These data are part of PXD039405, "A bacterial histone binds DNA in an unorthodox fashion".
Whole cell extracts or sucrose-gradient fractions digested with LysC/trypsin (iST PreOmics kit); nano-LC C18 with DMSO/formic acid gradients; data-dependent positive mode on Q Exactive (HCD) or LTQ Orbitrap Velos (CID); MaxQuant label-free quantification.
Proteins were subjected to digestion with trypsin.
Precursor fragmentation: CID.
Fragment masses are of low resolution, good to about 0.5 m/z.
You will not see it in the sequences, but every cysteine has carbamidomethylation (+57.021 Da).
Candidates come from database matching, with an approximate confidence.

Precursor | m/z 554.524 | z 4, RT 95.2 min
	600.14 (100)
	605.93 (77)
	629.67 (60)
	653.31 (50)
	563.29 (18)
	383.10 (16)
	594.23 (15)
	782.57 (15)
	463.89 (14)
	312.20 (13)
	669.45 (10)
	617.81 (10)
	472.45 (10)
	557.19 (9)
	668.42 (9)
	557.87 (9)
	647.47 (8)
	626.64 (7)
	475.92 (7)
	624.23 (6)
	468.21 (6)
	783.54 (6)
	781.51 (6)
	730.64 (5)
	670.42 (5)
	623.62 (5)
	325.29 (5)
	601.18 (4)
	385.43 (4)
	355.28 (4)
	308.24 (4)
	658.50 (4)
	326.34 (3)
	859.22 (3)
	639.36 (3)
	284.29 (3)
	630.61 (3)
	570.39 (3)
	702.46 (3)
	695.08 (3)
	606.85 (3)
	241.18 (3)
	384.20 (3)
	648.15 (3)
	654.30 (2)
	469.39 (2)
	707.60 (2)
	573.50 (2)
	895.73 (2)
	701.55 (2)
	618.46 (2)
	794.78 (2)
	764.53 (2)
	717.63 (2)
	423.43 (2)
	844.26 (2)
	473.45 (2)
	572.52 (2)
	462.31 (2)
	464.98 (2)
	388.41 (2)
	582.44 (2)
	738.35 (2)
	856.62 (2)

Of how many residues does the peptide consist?
20 residues.

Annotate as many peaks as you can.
{"b3-H2O": 312.20, "y12^3": 463.89, "y15^3": 563.29, "y4": 570.39, "y16^3": 605.93, "y11-NH3^2 or y11-H2O^2": 617.81, "y17^3": 629.67, "b7-H2O": 738.35, "y6": 764.53}

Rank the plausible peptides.
EEAAQQVAHSLTGEGHFYIK
How sure: secure

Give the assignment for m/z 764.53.
You are looking at y6 at m/z 764.53, which corresponds to the last 6 residues (GHFYIK), charge 1+.